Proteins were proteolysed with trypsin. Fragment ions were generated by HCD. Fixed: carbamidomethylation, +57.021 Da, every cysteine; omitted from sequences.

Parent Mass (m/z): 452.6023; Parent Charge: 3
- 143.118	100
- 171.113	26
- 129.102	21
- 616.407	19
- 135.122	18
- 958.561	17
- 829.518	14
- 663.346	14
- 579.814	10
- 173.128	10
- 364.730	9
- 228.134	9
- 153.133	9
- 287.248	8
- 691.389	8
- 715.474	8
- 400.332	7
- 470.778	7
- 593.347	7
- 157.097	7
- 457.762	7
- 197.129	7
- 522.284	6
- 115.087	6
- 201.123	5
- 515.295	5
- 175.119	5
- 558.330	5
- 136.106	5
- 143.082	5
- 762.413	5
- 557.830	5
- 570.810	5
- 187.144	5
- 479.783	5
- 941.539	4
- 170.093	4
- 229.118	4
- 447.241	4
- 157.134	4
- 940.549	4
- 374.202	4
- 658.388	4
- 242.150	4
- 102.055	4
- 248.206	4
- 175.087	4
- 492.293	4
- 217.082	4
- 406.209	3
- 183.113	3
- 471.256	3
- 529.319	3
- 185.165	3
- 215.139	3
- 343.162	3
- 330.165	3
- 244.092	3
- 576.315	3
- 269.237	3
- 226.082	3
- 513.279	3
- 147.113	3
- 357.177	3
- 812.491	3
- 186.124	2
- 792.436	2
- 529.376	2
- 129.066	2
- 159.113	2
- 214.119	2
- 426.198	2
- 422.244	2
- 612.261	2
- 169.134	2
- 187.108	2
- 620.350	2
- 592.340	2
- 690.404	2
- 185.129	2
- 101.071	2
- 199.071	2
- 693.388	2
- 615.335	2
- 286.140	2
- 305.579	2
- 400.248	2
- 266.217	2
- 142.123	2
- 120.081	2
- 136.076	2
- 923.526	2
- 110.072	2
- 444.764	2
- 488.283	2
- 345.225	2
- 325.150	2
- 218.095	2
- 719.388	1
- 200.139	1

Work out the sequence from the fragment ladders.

For precursor m/z 452.6023 and charge 3+: neutral mass 1354.785 Da.

We read the y series from the C-terminus, starting from water plus a proton (19.018):
y1 153.133: +134.115 = K(+6.02)
y2 287.248: +134.115 = K(+6.02)
y3 400.332: +113.084 = L/I
y4 529.376: +129.044 = E
y5 616.407: +87.031 = S
y6 715.474: +99.067 = V
y7 829.518: +114.044 = N
y8 958.561: +129.043 = E
MH+ - last y ion: 397.23 = a gap of unknown composition

The b-ion series, read from the N-terminus, with a start of 1.007 (one proton):
b2 171.113: +170.106 = a gap that may be A + V, or G + L/I (this step gives no order)
b3 242.150: +71.037 = A

From b 242.150, y 958.561 and the neutral mass: 156.09 = a gap that may be R, or G + V (this step gives no order)

Reading, N- to C-terminus: [gap 170.106]A[gap 156.09]ENVSELK(+6)K(+6) (unresolved stretches are given as masses). Leu and Ile weigh the same, so both are written L.

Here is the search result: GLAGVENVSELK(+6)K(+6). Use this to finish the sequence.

Gap 170.106 -> GL (170.106)
Gap 156.09 -> GV (156.090)
Whole peptide: calculated 1354.786 Da, measured 1354.785.

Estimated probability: 99%
Assignments:
143.12,a2
171.11,b2
129.10,int GV-CO
616.41,y5
135.12,y1-H2O
958.56,y8
829.52,y7
228.13,int AGV
153.13,y1
287.25,y2
715.47,y6
400.33,y3
470.78,y8-H2O^2+
593.35,y11^2+
157.10,int GV
201.12,int VE-CO
558.33,y10^2+ iso1
136.11,y1-NH3
557.83,y10^2+
479.78,y8^2+
941.54,y8-NH3
229.12,int VE
157.13,int LA-CO
940.55,y8-H2O
242.15,b3
102.06,immonium E
248.21,int LK(+6)
217.08,int SE
529.32,y9^2+
343.16,int VEN
330.17,int SEL
244.09,int EN
269.24,y2-H2O
226.08,int EN-H2O
357.18,int AGVE
812.49,y7-NH3
186.12,int NV-CO
529.38,y4
129.07,int AG
159.11,int VS-CO
214.12,int NV
187.11,int VS
185.13,int LA
101.07,int AG-CO
199.07,int SE-H2O
286.14,int GVE
325.15,int VEN-H2O